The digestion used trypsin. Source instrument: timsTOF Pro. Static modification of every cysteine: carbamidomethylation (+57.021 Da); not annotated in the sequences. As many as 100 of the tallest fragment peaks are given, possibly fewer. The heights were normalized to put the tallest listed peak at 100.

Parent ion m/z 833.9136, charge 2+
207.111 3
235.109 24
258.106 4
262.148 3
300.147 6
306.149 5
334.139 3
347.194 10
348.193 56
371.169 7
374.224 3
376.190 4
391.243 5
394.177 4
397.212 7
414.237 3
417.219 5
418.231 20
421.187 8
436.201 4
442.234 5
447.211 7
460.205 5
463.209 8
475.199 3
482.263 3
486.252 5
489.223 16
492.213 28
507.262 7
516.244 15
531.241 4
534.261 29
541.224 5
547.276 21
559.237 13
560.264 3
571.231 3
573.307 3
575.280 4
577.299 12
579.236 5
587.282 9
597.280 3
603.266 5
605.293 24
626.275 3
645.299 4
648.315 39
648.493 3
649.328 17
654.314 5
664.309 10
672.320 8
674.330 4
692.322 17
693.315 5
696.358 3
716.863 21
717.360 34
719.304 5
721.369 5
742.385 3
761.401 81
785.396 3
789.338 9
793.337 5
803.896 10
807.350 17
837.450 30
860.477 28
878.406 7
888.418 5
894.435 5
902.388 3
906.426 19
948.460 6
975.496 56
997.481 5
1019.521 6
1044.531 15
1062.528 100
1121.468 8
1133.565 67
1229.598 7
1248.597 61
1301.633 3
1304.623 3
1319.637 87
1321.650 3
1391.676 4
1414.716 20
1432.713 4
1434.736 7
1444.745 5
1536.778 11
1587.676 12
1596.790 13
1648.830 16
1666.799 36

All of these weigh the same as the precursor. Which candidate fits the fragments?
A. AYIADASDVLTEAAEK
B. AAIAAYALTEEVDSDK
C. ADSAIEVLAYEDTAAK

Pick A, AYIADASDVLTEAAEK.

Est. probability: 0.99
Fragment annotation:
| m/z | ion |
|---|---|
| 207.111 | a(2) |
| 235.109 | b(2) |
| 347.194 | y(3) |
| 348.193 | b(3) |
| 418.231 | y(4) |
| 516.244 | b(5)-18 |
| 534.261 | b(5) |
| 547.276 | y(5) |
| 577.299 | a(6) |
| 587.282 | b(6)-18 |
| 605.293 | b(6) |
| 648.315 | y(6) |
| 692.322 | b(7) |
| 716.863 | y(14)^2+ |
| 717.360 | y(14)^2+ M+1 |
| 761.401 | y(7) |
| 789.338 | b(8)-18 |
| 807.350 | b(8) |
| 860.477 | y(8) |
| 888.418 | b(9)-18 |
| 906.426 | b(9) |
| 975.496 | y(9) |
| 1019.521 | b(10) |
| 1044.531 | y(10)-18 |
| 1062.528 | y(10) |
| 1133.565 | y(11) |
| 1248.597 | y(12) |
| 1301.633 | y(13)-18 |
| 1319.637 | y(13) |
| 1391.676 | b(14) |
| 1414.716 | y(14)-18 |
| 1432.713 | y(14) |